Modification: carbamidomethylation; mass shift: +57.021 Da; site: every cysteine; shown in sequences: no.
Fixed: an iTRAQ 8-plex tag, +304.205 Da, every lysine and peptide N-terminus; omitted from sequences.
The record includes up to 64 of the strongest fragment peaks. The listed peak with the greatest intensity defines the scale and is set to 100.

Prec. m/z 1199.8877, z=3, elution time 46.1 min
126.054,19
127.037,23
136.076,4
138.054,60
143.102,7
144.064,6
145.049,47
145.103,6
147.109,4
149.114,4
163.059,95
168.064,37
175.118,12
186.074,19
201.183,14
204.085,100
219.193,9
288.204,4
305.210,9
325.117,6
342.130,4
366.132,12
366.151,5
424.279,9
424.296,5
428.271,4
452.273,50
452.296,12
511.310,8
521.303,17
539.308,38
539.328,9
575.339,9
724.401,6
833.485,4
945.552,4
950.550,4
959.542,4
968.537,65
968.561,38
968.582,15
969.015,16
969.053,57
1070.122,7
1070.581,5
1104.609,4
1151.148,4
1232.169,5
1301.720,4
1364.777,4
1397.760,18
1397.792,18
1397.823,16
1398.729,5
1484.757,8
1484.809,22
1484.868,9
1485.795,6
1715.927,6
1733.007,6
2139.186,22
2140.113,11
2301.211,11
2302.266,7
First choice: FSPPVIN[Glycan:HexNAc2Hex9]VTWLR
Estimated confidence: 90%
Other candidates: nothing close
Modifications: an N-glycan of composition HexNAc2Hex9 on N7; Molecular formula: C146[13C]7H245N22[15N]O74; Precursor mass error: +2.6 ppm; Share of listed intensity explained: 45%; Bonds covered: 5 of 11; Precursor neutral mass: 3596.641 Da
Peak annotations: 204.09 = ox HexNAc, 968.54 = Y1++, 138.05 = ox HexNAc fragment, 452.27 = b1+, 539.31 = b2+, 168.06 = ox HexNAc-2H2O, 2139.19 = Y2+, 186.07 = ox HexNAc-H2O, 521.30 = b2-H2O+, 175.12 = y1+, 2301.21 = Y3+, 424.28 = a1+, 305.21 = tag ion, 575.34 = y4+, 511.31 = a2+, 144.06 = ox HexNAc fragment, 1733.01 = Y0+, 288.20 = y2+

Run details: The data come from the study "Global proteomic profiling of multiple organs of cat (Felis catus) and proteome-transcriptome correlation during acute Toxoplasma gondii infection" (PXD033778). Derived from Felis catus. The protease here was trypsin. Instrument for these spectra: TripleTOF 5600.